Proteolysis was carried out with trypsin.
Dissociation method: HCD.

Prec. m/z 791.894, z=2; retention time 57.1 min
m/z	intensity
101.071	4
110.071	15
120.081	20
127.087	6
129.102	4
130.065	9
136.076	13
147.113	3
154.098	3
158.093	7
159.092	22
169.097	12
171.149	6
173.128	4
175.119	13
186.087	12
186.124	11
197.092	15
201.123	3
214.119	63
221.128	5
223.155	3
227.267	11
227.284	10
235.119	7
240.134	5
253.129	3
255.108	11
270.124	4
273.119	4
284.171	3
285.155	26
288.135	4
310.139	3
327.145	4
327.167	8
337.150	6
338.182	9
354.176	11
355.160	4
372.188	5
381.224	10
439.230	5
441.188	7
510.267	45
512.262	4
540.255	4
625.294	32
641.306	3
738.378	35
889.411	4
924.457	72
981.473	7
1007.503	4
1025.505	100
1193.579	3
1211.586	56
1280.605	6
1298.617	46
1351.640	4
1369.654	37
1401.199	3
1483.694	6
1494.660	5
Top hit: VNASWTWLDATYR (confidence 90%)
Calculated monoisotopic mass: 1581.7576 Da
Bond coverage: 12 of 12
Observed mass: 1581.773 Da
Residues whose order the peaks leave open: none
Assigned peaks: 136.076 is Imm-Y | 158.093 is y1-NH3 | 159.092 is Imm-W | 175.119 is y1 | 186.087 is int. NA | 186.124 is a2 | 197.092 is b2-NH3 | 214.119 is b2 | 255.108 is int. NAS-H2O | 270.124 is int. WT-H2O | 273.119 is int. NAS | 285.155 is b3 | 288.135 is int. WT | 338.182 is y2 | 354.176 is b4-H2O | 355.160 is b4-NH3 | 372.188 is b4 | 439.230 is y3 | 510.267 is y4 | 540.255 is b5-H2O | 625.294 is y5 | 641.306 is b6-H2O | 738.378 is y6 | 924.457 is y7 | 1007.503 is y8-H2O | 1025.505 is y8 | 1193.579 is y9-H2O | 1211.586 is y9 | 1280.605 is y10-H2O | 1298.617 is y10 | 1351.640 is y11-H2O | 1369.654 is y11 | 1483.694 is y12